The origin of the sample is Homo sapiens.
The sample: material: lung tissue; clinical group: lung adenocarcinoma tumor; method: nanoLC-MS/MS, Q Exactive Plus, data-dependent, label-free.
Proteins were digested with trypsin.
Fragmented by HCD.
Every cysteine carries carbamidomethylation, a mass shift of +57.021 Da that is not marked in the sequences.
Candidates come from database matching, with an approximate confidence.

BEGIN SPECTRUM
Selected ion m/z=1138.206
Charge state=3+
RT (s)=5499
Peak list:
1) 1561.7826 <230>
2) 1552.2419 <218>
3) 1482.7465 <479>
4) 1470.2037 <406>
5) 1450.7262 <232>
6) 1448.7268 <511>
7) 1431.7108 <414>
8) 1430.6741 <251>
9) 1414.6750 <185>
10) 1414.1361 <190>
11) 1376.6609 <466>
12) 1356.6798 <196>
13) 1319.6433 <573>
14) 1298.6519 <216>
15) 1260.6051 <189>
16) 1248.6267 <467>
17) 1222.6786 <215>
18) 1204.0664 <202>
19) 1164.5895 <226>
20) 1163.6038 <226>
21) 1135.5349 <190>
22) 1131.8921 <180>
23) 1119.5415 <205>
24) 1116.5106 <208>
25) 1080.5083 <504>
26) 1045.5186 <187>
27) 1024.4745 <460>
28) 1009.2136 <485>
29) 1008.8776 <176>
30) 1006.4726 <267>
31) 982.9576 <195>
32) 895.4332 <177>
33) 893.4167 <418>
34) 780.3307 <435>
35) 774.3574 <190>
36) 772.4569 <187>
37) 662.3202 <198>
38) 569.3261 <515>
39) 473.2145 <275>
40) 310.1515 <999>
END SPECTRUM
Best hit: TAHYGMLFDEYQGLSHLEALEILSNESESK selected as M+1 - 0.85; or TAHYGMLFDEYQ[+0.9840]GLSHLEALEILSNESESK - 0.05
Deamidation and a 13C precursor both add about 1 Da.
Theoretical neutral mass: 3410.5977 Da
Explained intensity: 48%
Backbone bonds with an ion: 11 of 29
Protein's organism: Homo sapiens
Neutral mass: 3411.596 Da (M+1 peak)
Order taken from the database: T1-A2, G5-L7, F8-H16, E21-I22, S24-K30
Fragment assignments (first sequence): y7 = 780.3307, y8 = 893.4167, y10 = 1135.5349, y11 = 1248.6267, y12 = 1319.6433, y13 = 1448.7268, y14 = 1561.7826, y26++ = 1470.2037, y28+++ = 1080.5083, b3 = 310.1515, b4 = 473.2145, b7 = 774.3574, y13-H2O = 1430.6741, y13-NH3 = 1431.7108, p-H2O+++ = 1131.8921